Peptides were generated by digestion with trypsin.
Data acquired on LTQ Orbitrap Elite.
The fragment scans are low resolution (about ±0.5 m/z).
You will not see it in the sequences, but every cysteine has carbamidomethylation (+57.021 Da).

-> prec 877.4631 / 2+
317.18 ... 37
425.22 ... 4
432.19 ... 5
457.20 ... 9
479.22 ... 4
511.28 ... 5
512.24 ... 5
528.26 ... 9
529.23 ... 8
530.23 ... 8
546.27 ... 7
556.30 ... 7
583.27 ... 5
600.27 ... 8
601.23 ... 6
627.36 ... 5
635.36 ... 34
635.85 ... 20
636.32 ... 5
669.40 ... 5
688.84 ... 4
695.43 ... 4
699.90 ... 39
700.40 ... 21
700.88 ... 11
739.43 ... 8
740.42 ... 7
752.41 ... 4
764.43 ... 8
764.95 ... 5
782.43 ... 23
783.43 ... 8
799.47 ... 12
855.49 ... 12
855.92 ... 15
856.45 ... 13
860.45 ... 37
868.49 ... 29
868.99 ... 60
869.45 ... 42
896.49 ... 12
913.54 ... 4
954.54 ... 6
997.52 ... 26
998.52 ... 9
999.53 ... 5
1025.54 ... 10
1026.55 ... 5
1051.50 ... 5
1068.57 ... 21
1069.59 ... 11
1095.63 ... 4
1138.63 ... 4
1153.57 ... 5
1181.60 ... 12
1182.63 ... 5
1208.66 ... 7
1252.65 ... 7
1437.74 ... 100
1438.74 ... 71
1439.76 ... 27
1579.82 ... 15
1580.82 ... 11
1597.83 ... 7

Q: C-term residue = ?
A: The residue is arginine (R).

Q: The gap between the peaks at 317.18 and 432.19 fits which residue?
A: Spacing 115.01 -> aspartate (D), residue mass 115.03.

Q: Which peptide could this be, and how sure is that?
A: LLEEALATNPRNDAAR 0.99

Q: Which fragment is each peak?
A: y3 (317.18) | y4 (432.19) | a4 or y8 2+ (457.20) | a5 or y5-H2O (528.26) | y5 (546.27) | b5 (556.30) | y12 2+ (635.36) | b6 (669.40) | y13 2+ (699.90) | y14 2+ (764.43) | y7-NH3 (782.43) | y7-NH3 isotope (783.43) | y7 (799.47) | precursor-H2O 2+ (868.49) | y8-NH3 (896.49) | y8 (913.54) | y9-NH3 (997.52) | y9-NH3 isotope (998.52) | y10-NH3 (1068.57) | y10-NH3 isotope (1069.59) | y11-NH3 (1181.60) | y11-NH3 isotope (1182.63) | b11 (1208.66) | y12-NH3 (1252.65) | b13 (1437.74) | b13 isotope (1438.74) | b15 (1579.82) | b15 isotope (1580.82)

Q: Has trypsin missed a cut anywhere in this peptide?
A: Cleavage was missed after R11, for a total of 1.

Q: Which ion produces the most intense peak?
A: For m/z 1437.74, the assignment is b13: the first 13 residues (LLEEALATNPRND), charge 1+.

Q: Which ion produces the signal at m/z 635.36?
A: At m/z 635.36 the ion is y12 2+, which denotes the last 12 residues (ALATNPRNDAAR), charge 2+.